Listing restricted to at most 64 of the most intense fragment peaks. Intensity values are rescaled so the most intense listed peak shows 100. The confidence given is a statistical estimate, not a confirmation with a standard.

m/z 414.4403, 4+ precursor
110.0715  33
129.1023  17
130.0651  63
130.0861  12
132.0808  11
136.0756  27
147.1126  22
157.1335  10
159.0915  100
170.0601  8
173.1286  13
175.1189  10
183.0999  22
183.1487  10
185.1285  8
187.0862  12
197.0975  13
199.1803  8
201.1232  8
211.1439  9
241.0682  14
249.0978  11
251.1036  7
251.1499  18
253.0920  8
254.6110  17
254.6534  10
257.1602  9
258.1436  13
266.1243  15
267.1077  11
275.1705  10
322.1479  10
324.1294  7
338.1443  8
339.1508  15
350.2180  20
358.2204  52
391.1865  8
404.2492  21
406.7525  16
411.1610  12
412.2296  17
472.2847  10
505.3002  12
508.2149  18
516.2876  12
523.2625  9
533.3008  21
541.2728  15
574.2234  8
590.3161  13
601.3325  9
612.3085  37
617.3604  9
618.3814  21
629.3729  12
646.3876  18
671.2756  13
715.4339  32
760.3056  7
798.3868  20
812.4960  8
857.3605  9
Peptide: PSAHDYWWAEHQK 99%
Chemical formula: C77H99N21O21; Calculated mass: 1653.7324 Da; Precursor error: -0.2 ppm; Cleavages seen: 9 of 12; From protein: DNA-dependent metalloprotease SPRTN (SPRTN, Q9H040); Position in protein: 191-203; Organism: Homo sapiens; Precursor neutral mass: 1653.732 Da; Order taken from the database: P1-H4
Identified fragments:
immonium H	110.0715
y1-H2O	129.1023
y1-NH3	130.0861
immonium Y	136.0756
y1	147.1126
immonium W	159.0915
b4 2+	197.0975
b5 2+	254.6110
y2-H2O	257.1602
y2-NH3	258.1436
y2	275.1705
internal AHD	324.1294
internal AEH	338.1443
y6-NH3 2+	391.1865
internal SAHD	411.1610
y3	412.2296
b5	508.2149
y4-H2O	523.2625
y4	541.2728
y5	612.3085
b6	671.2756
y6	798.3868
b7	857.3605

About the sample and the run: The material is from Homo sapiens. These are HCD spectra.